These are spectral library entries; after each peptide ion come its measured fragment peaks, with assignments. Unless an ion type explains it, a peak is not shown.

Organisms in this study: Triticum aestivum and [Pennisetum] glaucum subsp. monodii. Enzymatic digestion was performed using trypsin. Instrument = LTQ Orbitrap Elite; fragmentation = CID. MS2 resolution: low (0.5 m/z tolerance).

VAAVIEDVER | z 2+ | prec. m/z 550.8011
* 170.97=11.3 [b2+]
* 175.09=4.5 [y1+]
* 242.05=25.0 [b3+]
* 304.08=21.4 [y2+]
* 313.15=22.8 [a4+]
* 341.15=22.9 [b4+]
* 403.24=4.3 [y3+]
* 426.36=8.9 [a5+]
* 454.30=21.7 [b5+]
* 455.29=4.4 [b5+ isotope]
* 465.98=12.6 [y8++]
* 518.27=22.7 [y4+]
* 519.26=7.5 [y4+ isotope]
* 583.33=5.4 [b6+]
* 629.35=3.6 [y5-H2O+]
* 630.34=6.8 [y5-NH3+]
* 647.33=54.3 [y5+]
* 648.34=16.9 [y5+ isotope]
* 760.42=100.0 [y6+]
* 761.37=39.9 [y6+ isotope]
* 859.53=19.2 [y7+]
* 860.57=8.6 [y7+ isotope]
* 930.52=24.8 [y8+]
* 931.52=12.6 [y8+ isotope]
* 1001.63=4.1 [y9+]
Chance of being right: 0.99

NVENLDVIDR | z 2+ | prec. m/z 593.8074
* 175.09=3.7 [y1+]
* 197.14=3.2 [b2-NH3+]
* 214.07=18.1 [b2+]
* 290.14=12.2 [y2+]
* 343.09=11.2 [b3+]
* 403.27=30.7 [y3+]
* 457.40=8.9 [b4+]
* 502.35=15.6 [y4+]
* 503.30=3.3 [y4+ isotope]
* 537.12=13.1 [y9++]
* 542.38=7.4 [a5+]
* 553.35=20.0 [b5-NH3+]
* 554.52=5.7 [b5-NH3+ isotope]
* 617.46=62.1 [y5+]
* 618.60=12.2 [y5+ isotope]
* 685.44=6.6 [b6+]
* 730.53=20.4 [y6+]
* 731.49=6.1 [y6+ isotope]
* 767.46=7.6 [b7-NH3+]
* 827.54=3.2 [y7-NH3+]
* 844.56=41.1 [y7+]
* 845.64=11.1 [y7+ isotope]
* 973.63=100.0 [y8+]
* 974.58=41.4 [y8+ isotope]
Chance of being right: 0.99

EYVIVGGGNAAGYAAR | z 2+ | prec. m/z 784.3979
* 265.15=5.1 [a2+]
* 293.03=5.7 [b2+]
* 317.27=3.5 [y3+]
* 374.26=8.2 [b3-H2O+]
* 392.15=13.3 [b3+]
* 463.18=2.7 [y4-NH3+]
* 477.29=3.2 [a4+]
* 480.23=5.4 [y4+]
* 487.32=9.3 [b4-H2O+]
* 505.30=10.2 [b4+]
* 506.20=3.1 [b4+ isotope]
* 532.35=8.1 [y12++]
* 537.28=17.8 [y5+]
* 538.32=4.7 [y5+ isotope]
* 576.34=4.1 [a5+]
* 586.25=2.7 [b5-H2O+]
* 588.98=4.9 [y13++]
* 604.35=10.9 [b5+]
* 605.42=3.6 [b5+ isotope]
* 608.29=12.5 [y6+]
* 609.29=5.1 [y6+ isotope]
* 638.38=4.3 [y14++]
* 661.39=8.7 [b6+]
* 679.36=8.8 [y7+]
* 718.41=2.8 [b7+]
* 793.50=5.1 [y8+]
* 850.51=10.4 [y9+]
* 851.57=5.8 [y9+ isotope]
* 907.45=29.4 [y10+]
* 908.50=13.6 [y10+ isotope]
* 942.40=3.4 [b10-H2O+]
* 947.49=4.8 [y11-NH3+]
* 960.62=5.7 [b10+]
* 964.50=100.0 [y11+]
* 965.49=50.2 [y11+ isotope]
* 1031.50=7.5 [b11+]
* 1032.60=3.4 [b11+ isotope]
* 1063.53=30.9 [y12+]
* 1176.55=10.9 [y13+]
* 1177.69=6.7 [y13+ isotope]
* 1251.58=3.3 [b13+]
Chance of being right: 0.99

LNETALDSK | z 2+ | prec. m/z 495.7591
* 228.09=36.2 [b2+]
* 234.25=30.6 [y2+]
* 339.13=10.2 [b3-H2O+]
* 340.13=12.8 [b3-NH3+]
* 349.20=25.5 [y3+]
* 357.17=20.8 [b3+]
* 439.26=10.0 [y8++]
* 441.27=29.9 [b4-NH3+]
* 462.24=46.7 [y4+]
* 463.17=8.7 [y4+ isotope]
* 533.34=67.8 [y5+]
* 534.32=16.0 [y5+ isotope]
* 634.42=71.4 [y6+]
* 635.47=24.3 [y6+ isotope]
* 739.36=8.0 [b7-H2O+]
* 757.46=18.4 [b7+]
* 763.49=100.0 [y7+]
* 764.44=28.6 [y7+ isotope]
* 877.52=28.9 [y8+]
* 878.65=12.4 [y8+ isotope]
Chance of being right: 0.99

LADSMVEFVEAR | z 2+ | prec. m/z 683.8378
* 246.14=14.0 [y2+]
* 300.25=8.7 [b3+]
* 375.20=13.9 [y3+]
* 387.21=6.3 [b4+]
* 474.32=24.8 [y4+]
* 475.29=5.9 [y4+ isotope]
* 490.28=3.7 [a5+]
* 500.29=7.8 [b5-H2O+]
* 518.34=14.5 [b5+]
* 519.30=4.4 [b5+ isotope]
* 591.98=14.8 [y10++]
* 599.37=8.7 [b6-H2O+]
* 617.38=22.6 [b6+]
* 618.47=8.8 [b6+ isotope]
* 621.42=44.1 [y5+]
* 622.38=11.2 [y5+ isotope]
* 728.31=3.9 [b7-H2O+]
* 746.46=9.2 [b7+]
* 747.48=4.3 [b7+ isotope]
* 750.46=100.0 [y6+]
* 751.44=27.1 [y6+ isotope]
* 849.51=86.6 [y7+]
* 850.51=36.9 [y7+ isotope]
* 893.53=9.0 [b8+]
* 894.60=4.0 [b8+ isotope]
* 980.60=14.3 [y8+]
* 981.55=5.5 [y8+ isotope]
* 992.45=11.3 [b9+]
* 993.60=6.1 [b9+ isotope]
* 1067.51=9.9 [y9+]
* 1068.69=4.6 [y9+ isotope]
* 1121.66=5.0 [b10+]
* 1182.58=19.0 [y10+]
* 1183.74=8.6 [y10+ isotope]
* 1253.69=3.7 [y11+]
Chance of being right: 0.99